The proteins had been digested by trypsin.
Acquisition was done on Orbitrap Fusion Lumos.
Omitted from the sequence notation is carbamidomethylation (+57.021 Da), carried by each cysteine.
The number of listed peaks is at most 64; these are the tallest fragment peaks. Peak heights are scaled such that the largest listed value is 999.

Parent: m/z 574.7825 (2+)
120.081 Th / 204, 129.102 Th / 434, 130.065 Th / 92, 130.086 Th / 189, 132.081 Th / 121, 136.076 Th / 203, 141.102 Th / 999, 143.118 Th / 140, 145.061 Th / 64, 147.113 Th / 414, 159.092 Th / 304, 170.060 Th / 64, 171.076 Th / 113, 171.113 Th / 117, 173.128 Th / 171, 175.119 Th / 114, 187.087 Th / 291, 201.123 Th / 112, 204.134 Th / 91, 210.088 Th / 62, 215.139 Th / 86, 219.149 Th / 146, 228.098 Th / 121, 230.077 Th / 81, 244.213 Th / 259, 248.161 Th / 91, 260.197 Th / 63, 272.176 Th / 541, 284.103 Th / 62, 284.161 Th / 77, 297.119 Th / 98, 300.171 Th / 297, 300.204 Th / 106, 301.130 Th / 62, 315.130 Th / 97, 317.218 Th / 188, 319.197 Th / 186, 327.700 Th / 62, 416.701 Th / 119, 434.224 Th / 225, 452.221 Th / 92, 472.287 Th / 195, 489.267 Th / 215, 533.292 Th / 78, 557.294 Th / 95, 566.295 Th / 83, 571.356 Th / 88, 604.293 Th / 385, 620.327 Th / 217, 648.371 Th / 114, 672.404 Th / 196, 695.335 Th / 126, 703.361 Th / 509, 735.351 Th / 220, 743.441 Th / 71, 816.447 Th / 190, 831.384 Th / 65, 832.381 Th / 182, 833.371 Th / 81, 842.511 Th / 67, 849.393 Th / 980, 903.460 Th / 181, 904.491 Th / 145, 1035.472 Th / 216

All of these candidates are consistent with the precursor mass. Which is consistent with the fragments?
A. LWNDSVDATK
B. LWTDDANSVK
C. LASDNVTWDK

LWNDSVDATK, listed as A.

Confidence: near certain
What each peak is:
147.113  y1
248.161  y2
319.197  y3
434.224  y4
533.292  y5
620.327  y6
735.351  y7
849.393  y8
1035.472  y9
300.171  b2
129.102  y1-H2O
130.086  y1-NH3
831.384  y8-H2O
272.176  a2
159.092  imm(W)
Probably co-isolated: GSTSLVDGDGLK, 2+, precursor 574.79. Ions: b2 145.061, y2 260.197, y3 317.218, y5 489.267, y6 604.293, y7 703.361, y8 816.447